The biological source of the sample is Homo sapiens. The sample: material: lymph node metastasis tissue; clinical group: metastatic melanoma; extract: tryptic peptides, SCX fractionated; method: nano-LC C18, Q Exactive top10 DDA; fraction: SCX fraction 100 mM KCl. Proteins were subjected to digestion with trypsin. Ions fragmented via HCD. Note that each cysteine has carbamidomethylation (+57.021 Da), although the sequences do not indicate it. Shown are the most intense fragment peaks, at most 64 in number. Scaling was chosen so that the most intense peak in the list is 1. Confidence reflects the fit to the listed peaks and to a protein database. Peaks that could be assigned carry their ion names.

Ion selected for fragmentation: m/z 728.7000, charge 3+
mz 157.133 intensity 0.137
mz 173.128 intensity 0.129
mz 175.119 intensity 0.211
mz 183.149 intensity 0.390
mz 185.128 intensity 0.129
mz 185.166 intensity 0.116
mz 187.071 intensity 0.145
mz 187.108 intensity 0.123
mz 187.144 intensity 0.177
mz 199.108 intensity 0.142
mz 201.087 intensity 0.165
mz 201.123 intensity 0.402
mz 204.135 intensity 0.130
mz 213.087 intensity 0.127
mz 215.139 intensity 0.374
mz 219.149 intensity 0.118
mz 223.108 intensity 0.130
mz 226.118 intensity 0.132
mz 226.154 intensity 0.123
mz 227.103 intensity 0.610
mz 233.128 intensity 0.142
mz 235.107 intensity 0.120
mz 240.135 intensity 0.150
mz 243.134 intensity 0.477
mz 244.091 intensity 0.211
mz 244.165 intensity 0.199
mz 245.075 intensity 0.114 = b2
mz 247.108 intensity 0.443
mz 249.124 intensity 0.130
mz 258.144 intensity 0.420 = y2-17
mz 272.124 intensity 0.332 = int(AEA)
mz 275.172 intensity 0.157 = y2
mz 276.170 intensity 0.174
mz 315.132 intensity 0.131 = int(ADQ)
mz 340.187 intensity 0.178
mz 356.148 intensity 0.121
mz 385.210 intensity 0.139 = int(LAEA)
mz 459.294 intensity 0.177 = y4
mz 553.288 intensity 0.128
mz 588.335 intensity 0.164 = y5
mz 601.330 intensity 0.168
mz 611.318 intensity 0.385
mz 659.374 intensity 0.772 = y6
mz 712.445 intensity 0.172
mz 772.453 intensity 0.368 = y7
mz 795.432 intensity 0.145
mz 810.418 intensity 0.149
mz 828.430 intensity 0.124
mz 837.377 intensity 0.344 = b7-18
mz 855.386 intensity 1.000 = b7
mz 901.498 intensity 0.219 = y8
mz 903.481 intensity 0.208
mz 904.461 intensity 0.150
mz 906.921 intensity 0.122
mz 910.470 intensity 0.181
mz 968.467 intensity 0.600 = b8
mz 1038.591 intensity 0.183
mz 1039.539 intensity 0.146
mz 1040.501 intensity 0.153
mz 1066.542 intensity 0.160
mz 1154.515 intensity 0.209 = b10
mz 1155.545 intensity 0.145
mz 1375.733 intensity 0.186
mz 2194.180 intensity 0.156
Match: EDVRPEEIADQELAEALQK picked at isotope +1 (very likely, 90%)
Mods: none
Monoisotopic mass: 2182.0754 Da
Share of listed intensity explained: 35%
Bond coverage: 10 of 18
Species: Homo sapiens
Observed mass: 2183.078 Da (M+1 peak)